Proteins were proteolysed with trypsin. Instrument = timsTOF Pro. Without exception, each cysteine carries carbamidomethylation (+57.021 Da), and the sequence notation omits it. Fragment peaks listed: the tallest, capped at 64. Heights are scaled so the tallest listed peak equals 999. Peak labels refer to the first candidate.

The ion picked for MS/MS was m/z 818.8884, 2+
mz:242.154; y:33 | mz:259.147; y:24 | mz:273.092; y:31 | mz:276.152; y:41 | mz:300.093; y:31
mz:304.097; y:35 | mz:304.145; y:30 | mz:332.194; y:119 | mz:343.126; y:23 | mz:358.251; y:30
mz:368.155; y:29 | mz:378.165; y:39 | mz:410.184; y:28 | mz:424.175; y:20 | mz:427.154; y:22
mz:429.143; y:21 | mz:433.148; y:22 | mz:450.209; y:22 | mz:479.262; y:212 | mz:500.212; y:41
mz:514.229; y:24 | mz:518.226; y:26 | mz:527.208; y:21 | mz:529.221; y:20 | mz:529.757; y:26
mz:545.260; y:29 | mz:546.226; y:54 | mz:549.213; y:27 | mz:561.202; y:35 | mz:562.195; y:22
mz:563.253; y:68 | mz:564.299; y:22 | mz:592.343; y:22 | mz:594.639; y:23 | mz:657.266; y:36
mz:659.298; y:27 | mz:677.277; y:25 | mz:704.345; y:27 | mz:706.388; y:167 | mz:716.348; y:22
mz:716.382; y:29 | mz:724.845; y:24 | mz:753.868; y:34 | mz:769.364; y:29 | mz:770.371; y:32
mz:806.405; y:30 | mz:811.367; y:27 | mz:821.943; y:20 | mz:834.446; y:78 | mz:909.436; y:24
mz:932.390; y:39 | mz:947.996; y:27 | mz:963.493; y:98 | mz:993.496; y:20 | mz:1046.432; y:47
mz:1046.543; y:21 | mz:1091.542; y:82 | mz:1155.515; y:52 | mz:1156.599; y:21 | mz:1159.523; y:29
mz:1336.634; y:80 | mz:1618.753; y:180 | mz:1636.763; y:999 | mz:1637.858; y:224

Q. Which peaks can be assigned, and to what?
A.
* 332.194 = y3
* 479.262 = y4
* 592.343 = y5
* 706.388 = y6
* 834.446 = y7
* 963.493 = y8
* 1091.542 = y9
* 724.845 = y12^2
* 546.226 = b5
* 659.298 = y11-18^2
* 716.348 = y12-17^2
* 657.266 = b6-17
* 518.226 = a5
* 1636.763 = p
* 500.212 = int(QEQN)

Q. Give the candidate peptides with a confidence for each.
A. MGIDEQEQNLFGQK (prob. 99%)